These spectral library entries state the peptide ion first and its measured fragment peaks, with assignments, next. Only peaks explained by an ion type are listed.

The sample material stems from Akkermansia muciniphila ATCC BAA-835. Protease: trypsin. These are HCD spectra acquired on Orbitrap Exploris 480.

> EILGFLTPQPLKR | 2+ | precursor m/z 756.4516
m=101.071;h=302 <immonium Q>
m=120.081;h=521 <immonium F>
m=175.119;h=192 <y1>
m=215.139;h=470 <a2>
m=243.134;h=388 <b2>
m=513.351;h=153 <y4>
m=532.313;h=152 <a5>
m=560.309;h=140 <b5>
m=635.388;h=234 <y11++>
m=738.462;h=999 <y6>
m=839.510;h=673 <y7>
m=952.599;h=562 <y8>
m=1099.666;h=194 <y9>
m=1156.684;h=532 <y10>
m=1269.765;h=188 <y11>
Estimated probability: 0.99